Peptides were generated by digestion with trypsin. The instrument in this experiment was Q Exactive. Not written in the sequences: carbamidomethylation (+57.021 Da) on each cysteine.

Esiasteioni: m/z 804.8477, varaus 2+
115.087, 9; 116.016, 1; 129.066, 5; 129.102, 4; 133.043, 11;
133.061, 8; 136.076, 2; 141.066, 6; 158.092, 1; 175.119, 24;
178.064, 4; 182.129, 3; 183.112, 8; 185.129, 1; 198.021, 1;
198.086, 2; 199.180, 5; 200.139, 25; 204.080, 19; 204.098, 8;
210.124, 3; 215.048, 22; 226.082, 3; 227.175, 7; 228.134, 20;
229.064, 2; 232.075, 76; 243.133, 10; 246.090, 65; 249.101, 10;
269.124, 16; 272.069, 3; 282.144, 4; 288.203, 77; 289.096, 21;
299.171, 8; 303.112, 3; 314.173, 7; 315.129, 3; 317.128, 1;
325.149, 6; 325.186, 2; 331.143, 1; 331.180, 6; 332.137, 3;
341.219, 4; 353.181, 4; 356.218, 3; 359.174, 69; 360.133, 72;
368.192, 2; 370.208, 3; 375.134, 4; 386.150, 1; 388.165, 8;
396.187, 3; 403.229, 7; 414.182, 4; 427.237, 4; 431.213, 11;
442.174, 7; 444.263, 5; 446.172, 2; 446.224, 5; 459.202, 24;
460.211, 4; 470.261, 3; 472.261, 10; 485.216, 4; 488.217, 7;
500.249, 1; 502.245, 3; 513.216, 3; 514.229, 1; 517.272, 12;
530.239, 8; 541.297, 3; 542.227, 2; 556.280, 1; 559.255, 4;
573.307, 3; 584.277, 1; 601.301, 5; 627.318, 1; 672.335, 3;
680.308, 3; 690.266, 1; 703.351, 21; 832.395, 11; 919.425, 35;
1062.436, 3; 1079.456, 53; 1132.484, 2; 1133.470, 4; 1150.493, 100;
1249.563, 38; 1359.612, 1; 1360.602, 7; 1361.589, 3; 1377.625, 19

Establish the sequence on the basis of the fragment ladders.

Charge 2+ and m/z 804.8477 put the neutral mass of the precursor at 1607.681 Da.

From the C-terminus, the y series, with water plus one proton (19.018) as its origin:
y1 175.119: +156.101 = R
y2 288.203: +113.084 = L/I
y3 403.229: +115.026 = D
y4 517.272: +114.043 = N
y5 703.351: +186.079 = W
y6 832.395: +129.044 = E
y7 919.425: +87.030 = S
y8 1079.456: +160.031 = C(+57.02)
y9 1150.493: +71.037 = A
y10 1249.563: +99.070 = V
y11 1377.625: +128.062 = Q
From the end of the y ladder to the whole peptide (MH+): 231.06 = a gap (could be A + C(+57.02), in either order)

b series, read from the N-terminus, beginning at a proton (1.007):
b2 232.075: +231.068 = a gap (could be A + C(+57.02), in either order)
b3 360.133: +128.058 = Q
b4 459.202: +99.069 = V
b5 530.239: +71.037 = A
b6 690.266: +160.027 = C(+57.02)

Sequence with mass gaps: (231.068 Da)QVACSEWNDLR. Leu and Ile weigh the same, so both are written L.

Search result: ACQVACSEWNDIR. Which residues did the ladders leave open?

The gap of 231.068 is AC(+57.02), calculated 231.068.
Whole peptide: calculated 1607.682 Da, measured 1607.681.

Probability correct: 99%
Matched peaks: {"1150.493": "y9", "288.203": "y2", "232.075": "b2", "360.133": "b3", "1079.456": "y8", "1249.563": "y10", "919.425": "y7", "200.139": "internal QV-28", "459.202": "b4", "175.119": "y1", "289.096": "internal CQ", "703.351": "y5", "228.134": "internal QV", "204.080": "a2", "1377.625": "y11", "517.272": "y4", "133.043": "imm(C(cam))", "832.395": "y6", "299.171": "internal QVA", "388.165": "internal CQV", "530.239": "b5", "1360.602": "y11-17", "442.174": "b4-17", "403.229": "y3", "1133.470": "y9-17", "1062.436": "y8-17", "332.137": "a3", "502.245": "a5", "680.308": "y11-18^2", "513.216": "b5-17", "1132.484": "y9-18", "331.143": "internal VAC", "500.249": "y4-17", "158.092": "y1-17", "690.266": "b6", "1359.612": "y11-18"}